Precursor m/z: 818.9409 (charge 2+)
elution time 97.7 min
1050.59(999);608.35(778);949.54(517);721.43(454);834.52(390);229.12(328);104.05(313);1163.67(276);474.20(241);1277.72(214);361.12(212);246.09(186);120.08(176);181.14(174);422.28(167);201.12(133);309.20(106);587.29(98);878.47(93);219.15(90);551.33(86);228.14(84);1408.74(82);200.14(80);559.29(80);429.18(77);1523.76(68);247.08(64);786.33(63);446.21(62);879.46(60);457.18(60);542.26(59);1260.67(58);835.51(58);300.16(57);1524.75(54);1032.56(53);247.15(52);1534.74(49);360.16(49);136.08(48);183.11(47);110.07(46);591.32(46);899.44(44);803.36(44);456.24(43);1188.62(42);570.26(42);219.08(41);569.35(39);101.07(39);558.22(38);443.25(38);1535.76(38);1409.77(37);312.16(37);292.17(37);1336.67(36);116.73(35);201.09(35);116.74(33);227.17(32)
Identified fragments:
mz,ion
181.14,y1+ +R[+6.0201]
309.20,y2+ +Q
422.28,y3+ +L
551.33,y4+ +E
608.35,y5+ +G
721.43,y6+ +L
834.52,y7+ +L
949.54,y8+ +D
1050.59,y9+ +T
1163.67,y10+ +L
1277.72,y11+ +N
229.12,b2+ +ID
360.16,b3+ +M
474.20,b4+ +N
587.29,b5+ +L
803.36,b7+ +TD
292.17,y2-NH3+
591.32,y5-NH3+
457.18,b4-NH3+
570.26,b5-NH3+
786.33,b7-NH3+
201.12,a2+
446.21,a4+
559.29,a5+
200.14,int. NL-CO
219.08,int. DM-CO
227.17,int. LL
228.14,int. NL
246.09,int. MN
247.08,int. DM
300.16,int. LGE
361.12,int. DMN
443.25,int. LTDL
101.07,imm Q
104.05,imm M
Peptide call: IDMNLTDLLGELQR[+6.0201]
Posterior probability: 99%
Mods: a heavy SILAC label on R14; Theoretical neutral mass: 1635.8597 Da; Explained intensity: 80%; Bond coverage: 12 of 13; Observed mass: 1635.867 Da; Order not fixed by the main ion series: I1-D2

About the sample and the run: Sample: Homo sapiens. Gastric cancer cell lysates mixed with a heavy SILAC-labelled reference proteome, digested, peptides fractionated, and fractions analysed by LC-MS/MS on a Q Exactive. Experimental condition: strain: SNU-16; material: cells; health: stomach cancer; fraction: fraction 6. Cleaved with trypsin. Instrument: Q Exactive (fragmentation by HCD).